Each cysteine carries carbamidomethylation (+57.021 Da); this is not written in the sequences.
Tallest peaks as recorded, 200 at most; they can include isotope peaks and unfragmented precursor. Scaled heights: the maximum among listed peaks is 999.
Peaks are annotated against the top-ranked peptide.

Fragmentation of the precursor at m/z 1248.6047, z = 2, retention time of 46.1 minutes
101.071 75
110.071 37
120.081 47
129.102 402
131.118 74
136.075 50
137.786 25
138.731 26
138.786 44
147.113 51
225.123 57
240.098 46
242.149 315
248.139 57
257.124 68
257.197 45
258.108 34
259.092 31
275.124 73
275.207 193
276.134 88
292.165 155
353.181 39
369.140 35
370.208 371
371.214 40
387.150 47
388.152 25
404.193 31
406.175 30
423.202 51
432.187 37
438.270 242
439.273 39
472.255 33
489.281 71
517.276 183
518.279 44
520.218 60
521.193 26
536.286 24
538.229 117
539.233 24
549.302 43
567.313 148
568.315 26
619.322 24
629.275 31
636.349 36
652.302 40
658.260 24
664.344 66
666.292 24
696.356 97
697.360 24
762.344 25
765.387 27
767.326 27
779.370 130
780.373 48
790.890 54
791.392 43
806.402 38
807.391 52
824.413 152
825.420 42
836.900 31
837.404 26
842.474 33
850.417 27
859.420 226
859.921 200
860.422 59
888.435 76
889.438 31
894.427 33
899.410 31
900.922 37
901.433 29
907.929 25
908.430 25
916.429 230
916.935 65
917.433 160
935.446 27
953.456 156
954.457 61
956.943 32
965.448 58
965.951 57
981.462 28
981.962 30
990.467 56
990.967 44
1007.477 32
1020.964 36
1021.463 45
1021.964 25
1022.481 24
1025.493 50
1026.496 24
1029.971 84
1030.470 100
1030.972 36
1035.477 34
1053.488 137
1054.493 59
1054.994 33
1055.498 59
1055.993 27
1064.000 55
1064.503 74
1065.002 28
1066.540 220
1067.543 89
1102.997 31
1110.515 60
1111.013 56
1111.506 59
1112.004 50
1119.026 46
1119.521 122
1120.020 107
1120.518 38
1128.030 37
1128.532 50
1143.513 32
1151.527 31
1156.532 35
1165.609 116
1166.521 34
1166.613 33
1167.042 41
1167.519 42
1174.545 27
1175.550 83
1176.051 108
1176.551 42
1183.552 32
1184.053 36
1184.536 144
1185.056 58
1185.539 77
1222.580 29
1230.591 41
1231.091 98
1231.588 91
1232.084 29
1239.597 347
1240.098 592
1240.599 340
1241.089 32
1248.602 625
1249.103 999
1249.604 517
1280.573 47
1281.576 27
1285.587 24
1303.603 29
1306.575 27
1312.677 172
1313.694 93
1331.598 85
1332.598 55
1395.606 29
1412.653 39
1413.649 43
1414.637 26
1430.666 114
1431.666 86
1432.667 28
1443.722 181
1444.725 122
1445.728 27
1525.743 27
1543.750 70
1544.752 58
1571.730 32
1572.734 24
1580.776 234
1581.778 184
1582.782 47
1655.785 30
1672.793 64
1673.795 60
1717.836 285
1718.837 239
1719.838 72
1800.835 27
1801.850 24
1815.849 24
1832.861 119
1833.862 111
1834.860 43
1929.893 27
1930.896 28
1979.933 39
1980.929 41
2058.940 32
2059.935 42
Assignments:
147.11: y1
275.21: y2
438.27: y3
567.31: y4
696.36: y5
824.41: y6
953.46: y7
1066.54: y8
1165.61: y9
1312.68: y10
1443.72: y11
1580.78: y12
790.89: y12++
1717.84: y13
859.42: y13++
1832.86: y14
1979.93: y15
990.47: y15++
1064.00: y16++
1128.03: y17++
242.15: b2
370.21: b3
517.28: b4
664.34: b5
779.37: b6
916.43: b7
1053.49: b8
1184.54: b9
1331.60: b10
1430.67: b11
1543.75: b12
1672.79: b13
836.90: b13++
1800.84: b14
900.92: b14++
1929.89: b15
965.45: b15++
2058.94: b16
1029.97: b16++
1175.55: b18++
129.10: y1-H2O
257.20: y2-H2O
549.30: y4-H2O
806.40: y6-H2O
807.39: y6-NH3
935.45: y7-H2O
850.42: y13-H2O++
1815.85: y14-NH3
907.93: y14-H2O++
981.46: y15-H2O++
1055.50: y16-NH3++
1119.03: y17-H2O++
1119.52: y17-NH3++
1183.55: y18-NH3++
225.12: b2-NH3
353.18: b3-NH3
762.34: b6-NH3
899.41: b7-NH3
1035.48: b8-H2O
1166.52: b9-H2O
1412.65: b11-H2O
1413.65: b11-NH3
1525.74: b12-H2O
956.94: b15-NH3++
1020.96: b16-H2O++
1103.00: b17-NH3++
1167.04: b18-NH3++
489.28: a4
636.35: a5
888.44: a7
1025.49: a8
1156.53: a9
1303.60: a10
1239.60: parent-H2O++
1240.10: parent-NH3++
1248.60: parent++
240.10: internal EQ-H2O
248.14: internal QF-CO
257.12: internal QQ
258.11: internal EQ
259.09: internal EE
275.12: internal HH
276.13: internal QF
292.17: internal YK
369.14: internal EQE-H2O
387.15: internal EQE
404.19: internal QQF
423.20: internal QFF
521.19: internal N[Deamidated]HHM
538.23: internal QFFN[Deamidated]
101.07: Q immonium
110.07: H immonium
120.08: F immonium
136.08: Y immonium
371.21: b3 13C
388.15: internal EQE 13C
439.27: y3 13C
518.28: b4 13C
539.23: internal QFFN[Deamidated] 13C
568.32: y4 13C
697.36: y5 13C
780.37: b6 13C
791.39: y12++ 13C
825.42: y6 13C
837.40: b13++ 13C
859.92: y13++ 13C
860.42: y13++ 13C2
889.44: a7 13C
908.43: y14-H2O++ 13C
917.43: b7 13C
954.46: y7 13C
965.95: b15++ 13C
981.96: y15-H2O++ 13C
990.97: y15++ 13C
1021.46: b16-H2O++ 13C
1021.96: b16-H2O++ 13C2
1026.50: a8 13C
1030.47: b16++ 13C
1030.97: b16++ 13C2
1054.49: b8 13C
1055.99: y16-NH3++ 13C
1064.50: y16++ 13C
1065.00: y16++ 13C2
1067.54: y8 13C
1120.02: y17-NH3++ 13C
1120.52: y17-NH3++ 13C2
1128.53: y17++ 13C
1166.61: y9 13C
1167.52: b9-H2O 13C
1176.05: b18++ 13C
1176.55: b18++ 13C2
1184.05: y18-NH3++ 13C
1185.54: b9 13C
1240.60: parent-NH3++ 13C
1249.10: parent++ 13C
1249.60: parent++ 13C2
1332.60: b10 13C
1431.67: b11 13C
1432.67: b11 13C2
1444.73: y11 13C
1445.73: y11 13C2
1544.75: b12 13C
1581.78: y12 13C
1582.78: y12 13C2
1673.80: b13 13C
1718.84: y13 13C
1719.84: y13 13C2
1801.85: b14 13C
1833.86: y14 13C
1834.86: y14 13C2
1930.90: b15 13C
1980.93: y15 13C
2059.94: b16 13C
Peptide call: LQQFFN[Deamidated]HHMFVLEQEEYKK
Probability: 99%
PTMs: deamidation on N6 | Share of listed intensity explained: 89% | Cleavages seen: 17 of 18 | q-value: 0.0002 | Measured neutral mass: 2495.195 Da | Order taken from the database: L1-Q2

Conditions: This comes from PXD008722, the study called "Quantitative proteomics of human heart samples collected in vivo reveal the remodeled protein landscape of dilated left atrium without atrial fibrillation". The sample was obtained from Homo sapiens. The sample: material: right atrium biopsy; clinical group: mitral valve regurgitation; fraction: 3. Proteins were digested with trypsin. Acquired on Q Exactive with HCD.